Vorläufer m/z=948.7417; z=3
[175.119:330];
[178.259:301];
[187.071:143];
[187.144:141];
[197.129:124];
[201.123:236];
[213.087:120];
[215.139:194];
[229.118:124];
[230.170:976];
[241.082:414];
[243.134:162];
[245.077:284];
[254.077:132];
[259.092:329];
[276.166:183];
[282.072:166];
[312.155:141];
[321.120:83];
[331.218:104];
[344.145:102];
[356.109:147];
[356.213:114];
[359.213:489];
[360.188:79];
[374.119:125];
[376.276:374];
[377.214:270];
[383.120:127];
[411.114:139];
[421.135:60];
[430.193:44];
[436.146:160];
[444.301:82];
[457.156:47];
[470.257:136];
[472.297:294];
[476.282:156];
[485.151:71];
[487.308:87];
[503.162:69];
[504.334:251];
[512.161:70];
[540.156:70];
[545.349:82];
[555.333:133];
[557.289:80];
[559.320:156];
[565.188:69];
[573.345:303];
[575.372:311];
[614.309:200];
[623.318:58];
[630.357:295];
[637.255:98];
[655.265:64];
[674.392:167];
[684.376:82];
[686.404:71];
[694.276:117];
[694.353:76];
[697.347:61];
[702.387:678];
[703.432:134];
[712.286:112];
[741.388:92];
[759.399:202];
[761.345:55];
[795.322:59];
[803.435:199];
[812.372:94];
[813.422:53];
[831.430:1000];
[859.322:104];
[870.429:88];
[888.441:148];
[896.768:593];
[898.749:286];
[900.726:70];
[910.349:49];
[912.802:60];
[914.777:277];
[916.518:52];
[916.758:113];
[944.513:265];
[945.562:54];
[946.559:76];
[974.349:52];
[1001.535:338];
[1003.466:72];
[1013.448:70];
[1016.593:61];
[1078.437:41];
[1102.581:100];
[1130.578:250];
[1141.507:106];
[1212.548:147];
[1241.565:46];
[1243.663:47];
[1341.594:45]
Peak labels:
831.43: b(5)
230.17: intact tag
702.39: b(4)
359.21: b(1)
1001.54: b(7)
175.12: y(1)
573.35: b(3)
630.36: y(6)-CH4SO
472.30: b(2)
377.21: y(3)
944.51: b(6)
1130.58: b(8)
759.40: y(7)-CH4SO
803.44: a(5)
276.17: y(2)
674.39: a(4)
559.32: y(5)-CH4SO
476.28: y(4)
888.44: y(8)-CH4SO
356.11: int. DEE-H2O
555.33: b(3)-H2O
374.12: int. DEE
331.22: a(1)
1102.58: a(8)
444.30: a(2)
545.35: a(3)
684.38: b(4)-H2O
360.19: y(3)-NH3
694.35: y(6)
1003.47: y(9)-CH4SO
623.32: y(5)
813.42: b(5)-H2O
916.52: a(6)
1243.66: b(9)
Sequences that fit:
- [TMT6plex]-ELTEELGELEAS[Phospho]S[Phospho]DEEAM[Oxidation]VTTR (firm)
Elemental formula: C107[13C]4H185N26[15N]O53P2S
Precursor mass error: +4.3 ppm
Cleavages seen: 15 of 21
Neutral mass: 2843.203 Da
Residues the ladder does not order: E10-E16

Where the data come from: The biological material was derived from Homo sapiens. Experimental condition: strain: SGBS; material: preadipocyte cells; extract: TiO2-enriched phosphopeptides; multiplexed conditions: control and GPR146 knockdown, 3 replicates each. Proteins were subjected to digestion with trypsin. Note that the data were acquired on Orbitrap Fusion Lumos with HCD fragmentation.